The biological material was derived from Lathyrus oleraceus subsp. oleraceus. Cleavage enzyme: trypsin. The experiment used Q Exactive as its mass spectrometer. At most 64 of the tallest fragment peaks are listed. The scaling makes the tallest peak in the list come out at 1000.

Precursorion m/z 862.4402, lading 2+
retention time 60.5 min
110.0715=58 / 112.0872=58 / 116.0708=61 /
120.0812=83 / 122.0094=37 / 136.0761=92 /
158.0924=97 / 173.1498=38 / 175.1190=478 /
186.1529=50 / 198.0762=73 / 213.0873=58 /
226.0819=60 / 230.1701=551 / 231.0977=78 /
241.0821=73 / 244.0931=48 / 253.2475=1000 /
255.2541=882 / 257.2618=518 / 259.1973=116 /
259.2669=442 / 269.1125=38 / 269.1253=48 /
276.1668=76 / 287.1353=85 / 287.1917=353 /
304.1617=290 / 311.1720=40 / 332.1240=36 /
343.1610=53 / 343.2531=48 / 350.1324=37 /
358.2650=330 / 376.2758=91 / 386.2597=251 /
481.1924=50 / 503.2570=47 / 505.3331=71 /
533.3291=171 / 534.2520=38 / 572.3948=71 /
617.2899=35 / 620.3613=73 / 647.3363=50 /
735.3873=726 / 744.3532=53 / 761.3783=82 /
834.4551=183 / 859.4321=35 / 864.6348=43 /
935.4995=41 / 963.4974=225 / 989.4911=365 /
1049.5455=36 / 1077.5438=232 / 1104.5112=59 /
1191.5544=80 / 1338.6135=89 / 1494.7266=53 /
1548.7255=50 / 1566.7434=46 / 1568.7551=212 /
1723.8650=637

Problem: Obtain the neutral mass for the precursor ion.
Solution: Using (m/z − 1.00728) × 2, the mass is 1722.866 Da.

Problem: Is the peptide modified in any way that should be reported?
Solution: Yes. Mods: a TMT 6/10/11-plex tag on the N-terminus.

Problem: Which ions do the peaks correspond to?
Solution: 735.39 b5 | 1723.87 precursor | 230.17 tag ion | 175.12 y1 | 989.49 y8 | 287.19 b1 | 358.27 a2 | 304.16 y2 | 386.26 b2 | 1077.54 b8 | 963.50 b7 | 834.46 b6 | 533.33 b3 | 259.20 a1 | 158.09 y1-NH3 | 1338.61 y11 | 287.14 y2-NH3 | 120.08 Imm-F | 761.38 y6 | 1191.55 y10 | 231.10 internal TE | 620.36 b4 | 505.33 a3 | 226.08 internal EN-H2O | 1104.51 y9 | 112.09 Imm-R-NH3 | 213.09 internal TE-H2O | 343.16 internal VEN | 744.35 y6-NH3 | 647.34 y5 | 244.09 internal EN | 935.50 a7 | 534.25 y4 | 350.13 internal FSD | 332.12 internal FSD-H2O | 1049.55 a8

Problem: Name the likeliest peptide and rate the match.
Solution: (+229.16)-GVFSDVENLTEER (confident)

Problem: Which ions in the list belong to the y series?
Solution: y1, y2, y4, y5, y6, y8, y9, y10 and y11.